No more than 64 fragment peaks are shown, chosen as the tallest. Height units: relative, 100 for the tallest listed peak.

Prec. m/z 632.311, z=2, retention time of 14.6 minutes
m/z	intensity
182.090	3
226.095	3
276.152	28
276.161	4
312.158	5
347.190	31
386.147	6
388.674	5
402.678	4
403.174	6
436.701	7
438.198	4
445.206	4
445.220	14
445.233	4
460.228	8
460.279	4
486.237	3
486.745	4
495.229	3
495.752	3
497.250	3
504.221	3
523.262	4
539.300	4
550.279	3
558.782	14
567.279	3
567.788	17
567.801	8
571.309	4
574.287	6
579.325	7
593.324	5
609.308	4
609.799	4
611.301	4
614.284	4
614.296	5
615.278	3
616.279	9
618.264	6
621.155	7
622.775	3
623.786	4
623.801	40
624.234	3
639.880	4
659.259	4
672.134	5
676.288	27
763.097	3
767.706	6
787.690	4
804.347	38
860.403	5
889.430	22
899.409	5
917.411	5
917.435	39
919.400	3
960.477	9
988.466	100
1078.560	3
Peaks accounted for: 276.15 (y2 +KE); 347.19 (y3 +A); 460.28 (y4 +L); 495.75 (y8++); 676.29 (b5); 804.35 (b6 +Q); 402.68 (b6++); 917.44 (b7 +L); 988.47 (b8 +A); 558.78 (b9++ +K); 571.31 (y5-NH3); 486.75 (y8-H2O++); 659.26 (b5-NH3); 899.41 (b7-H2O); 550.28 (b9-NH3++); 889.43 (a7); 960.48 (a8); 623.80 (prec-NH3++); 403.17 (int. RMD)
Rank 1: WSRMDQLAKE [0.99]
Chemical formula: C54H86N16O17S
Calculated monoisotopic mass: 1262.6078 Da
Share of listed intensity explained: 63%
Backbone bonds with an ion: 6 of 9
Protein: Chromogranin-A (Chga, P26339)
Location: 358-367
Stretches of unproven order: W1-S2, R3-D5

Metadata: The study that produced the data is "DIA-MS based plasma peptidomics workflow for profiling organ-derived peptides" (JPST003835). Species: Mus musculus. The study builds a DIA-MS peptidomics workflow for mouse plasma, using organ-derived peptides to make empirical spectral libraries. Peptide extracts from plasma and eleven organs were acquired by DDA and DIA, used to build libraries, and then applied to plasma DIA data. Recorded for this sample: material: pancreas; extract: endogenous peptide extract. No protease digestion was performed before the peptides were measured. Spectra were acquired on timsTOF HT.